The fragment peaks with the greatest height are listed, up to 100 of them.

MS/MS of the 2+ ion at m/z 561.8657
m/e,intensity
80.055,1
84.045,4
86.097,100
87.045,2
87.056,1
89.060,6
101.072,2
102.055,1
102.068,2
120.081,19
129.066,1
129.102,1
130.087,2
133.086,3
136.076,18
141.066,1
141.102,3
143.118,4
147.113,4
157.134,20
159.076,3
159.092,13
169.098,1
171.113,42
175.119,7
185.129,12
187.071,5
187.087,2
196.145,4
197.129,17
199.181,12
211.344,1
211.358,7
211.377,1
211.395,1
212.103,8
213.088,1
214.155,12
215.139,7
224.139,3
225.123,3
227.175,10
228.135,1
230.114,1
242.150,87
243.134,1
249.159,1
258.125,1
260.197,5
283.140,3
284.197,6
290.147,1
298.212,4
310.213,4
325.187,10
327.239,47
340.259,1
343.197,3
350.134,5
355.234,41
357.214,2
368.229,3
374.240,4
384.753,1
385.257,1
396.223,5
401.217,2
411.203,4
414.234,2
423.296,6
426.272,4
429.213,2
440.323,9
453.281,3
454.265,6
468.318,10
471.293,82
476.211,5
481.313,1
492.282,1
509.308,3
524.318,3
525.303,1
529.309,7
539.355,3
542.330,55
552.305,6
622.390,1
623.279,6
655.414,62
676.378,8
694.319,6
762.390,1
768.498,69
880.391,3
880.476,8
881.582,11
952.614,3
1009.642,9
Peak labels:
- 147.113: y_1 +K
- 260.197: y_2 +L
- 374.240: y_3 +N
- 471.293: y_4 +P
- 542.330: y_5 +A
- 655.414: y_6 +L
- 768.498: y_7 +I
- 384.753: y_7^2
- 881.582: y_8 +I
- 952.614: y_9 +A
- 1009.642: y_10 +G
- 171.113: b_2 +LG
- 242.150: b_3 +A
- 355.234: b_4 +I
- 468.318: b_5 +I
- 129.102: y_1-H2O
- 130.087: y_1-NH3
- 357.214: y_3-NH3
- 453.281: y_4-H2O
- 454.265: y_4-NH3
- 525.303: y_5-NH3
- 224.139: b_3-H2O
- 143.118: a_2
- 214.155: a_3
- 327.239: a_4
- 440.323: a_5
- 101.072: internal GA-CO
- 129.066: internal GA
- 141.102: internal AP-CO
- 157.134: internal AI-CO
- 169.098: internal AP
- 185.129: internal AI
- 199.181: internal II-CO
- 212.103: internal PN
- 227.175: internal II
- 228.135: internal NL
- 283.140: internal APN
- 298.212: internal AII
- 325.187: internal PNL
- 340.259: internal IIL
- 396.223: internal LAPN
- 86.097: L/I immonium
- 87.056: N immonium
ID: LGAIILAPNLK, 0.99
Monoisotopic mass: 1121.7172 Da
Matched intensity: 76%
Taxon: Synechocystis sp.
Observed mass: 1121.717 Da
Residues the ladder does not order: none

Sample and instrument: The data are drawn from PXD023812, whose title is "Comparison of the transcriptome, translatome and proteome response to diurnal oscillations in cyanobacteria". The sample was prepared from Synechocystis sp. PCC 6803 substr. GT-I. Sample conditions: strain: PCC 6803 substrain GT-I; material: cells; medium: BG-11; setting: turbidostat photobioreactor, artificial day-night light regime, 7% CO2. enzyme=trypsin. Instrument: Q Exactive HF, HCD.